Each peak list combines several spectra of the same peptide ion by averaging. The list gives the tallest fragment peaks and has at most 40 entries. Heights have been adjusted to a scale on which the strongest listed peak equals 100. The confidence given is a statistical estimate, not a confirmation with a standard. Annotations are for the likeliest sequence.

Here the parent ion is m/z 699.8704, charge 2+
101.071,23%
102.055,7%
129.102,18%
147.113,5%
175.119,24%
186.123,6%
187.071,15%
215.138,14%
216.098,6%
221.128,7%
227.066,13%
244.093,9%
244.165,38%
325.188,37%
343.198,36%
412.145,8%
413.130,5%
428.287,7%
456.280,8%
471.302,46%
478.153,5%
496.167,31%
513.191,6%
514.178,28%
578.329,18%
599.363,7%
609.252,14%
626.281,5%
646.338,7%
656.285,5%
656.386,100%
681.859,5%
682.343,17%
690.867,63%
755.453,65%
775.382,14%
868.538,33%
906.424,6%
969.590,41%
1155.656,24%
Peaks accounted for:
175.119: y1+
471.302: y4+
599.363: y5+
656.386: y6+
755.453: y7+
868.538: y8+
969.590: y9+
1155.656: y11+
578.329: y11++
244.093: b2+
227.066: b2-NH3+
412.145: b4-H2O+
413.130: b4-NH3+
513.191: b5-H2O+
514.178: b5-NH3+
626.281: b6-H2O+
101.071: a1+
216.098: a2+
690.867: precursor-H2O++
187.071: GE internal
215.138: TL internal
102.055: immonium E
Potential peptides:
  QDGETLVGQPAKR | confident
Molecular formula: C58H99N19O21
Source protein: Chaperone protein DnaK (dnaK, P0A6Y8)
Position in protein: 44-56
Taxon: Escherichia coli
Residues the ladder does not order: Q1-D2, G3-E4, P10-K12

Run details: The origin of the sample is Escherichia coli. Precursors were fragmented using HCD.